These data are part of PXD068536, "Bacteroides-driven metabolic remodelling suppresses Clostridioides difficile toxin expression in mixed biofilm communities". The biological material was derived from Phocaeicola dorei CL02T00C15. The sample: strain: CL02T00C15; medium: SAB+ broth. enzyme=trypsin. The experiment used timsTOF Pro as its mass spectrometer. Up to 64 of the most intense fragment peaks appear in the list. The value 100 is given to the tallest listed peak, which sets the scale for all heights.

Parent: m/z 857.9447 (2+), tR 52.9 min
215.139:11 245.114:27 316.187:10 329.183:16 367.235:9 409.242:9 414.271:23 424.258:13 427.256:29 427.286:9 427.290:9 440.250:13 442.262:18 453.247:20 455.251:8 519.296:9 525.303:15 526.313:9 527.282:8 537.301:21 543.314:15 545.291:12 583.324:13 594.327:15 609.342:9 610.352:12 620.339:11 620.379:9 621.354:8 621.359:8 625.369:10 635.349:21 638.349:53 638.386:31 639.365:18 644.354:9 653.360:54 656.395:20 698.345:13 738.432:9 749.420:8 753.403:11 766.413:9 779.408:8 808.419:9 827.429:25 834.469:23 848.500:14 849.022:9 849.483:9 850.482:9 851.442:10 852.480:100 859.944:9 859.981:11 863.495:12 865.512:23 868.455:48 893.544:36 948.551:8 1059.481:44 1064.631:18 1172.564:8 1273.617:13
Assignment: GTIGITLPMTFDSSFK (confidence 0.90)
Monoisotopic mass: 1713.8648 Da
Precursor mass error: +5.9 ppm
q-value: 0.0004
Protein's organism: Phocaeicola dorei
Residues the ladder does not order: G1-G4, P8-K16
Identified fragments:
215.139 11 ?
245.114 27 ?
316.187 10 ?
329.183 16 b4
367.235 9 ?
409.242 9 ?
414.271 23 a5
424.258 13 b5-H2O
427.256 29 ?
427.286 9 ?
427.290 9 ?
440.250 13 ?
442.262 18 b5
453.247 20 ?
455.251 8 ?
519.296 9 ?
525.303 15 b6-H2O
526.313 9 ?
527.282 8 ?
537.301 21 ?
543.314 15 b6
545.291 12 ?
583.324 13 ?
594.327 15 ?
609.342 9 ?
610.352 12 ?
620.339 11 ?
620.379 9 ?
621.354 8 ?
621.359 8 ?
625.369 10 ?
635.349 21 ?
638.349 53 ?
638.386 31 b7-H2O
639.365 18 ?
644.354 9 ?
653.360 54 ?
656.395 20 b7
698.345 13 ?
738.432 9 ?
749.420 8 ?
753.403 11 ?
766.413 9 ?
779.408 8 ?
808.419 9 ?
827.429 25 ?
834.469 23 ?
848.500 14 ?
849.022 9 ?
849.483 9 ?
850.482 9 ?
851.442 10 ?
852.480 100 ?
859.944 9 ?
859.981 11 ?
863.495 12 ?
865.512 23 ?
868.455 48 ?
893.544 36 ?
948.551 8 ?
1059.481 44 y9
1064.631 18 ?
1172.564 8 y10
1273.617 13 y11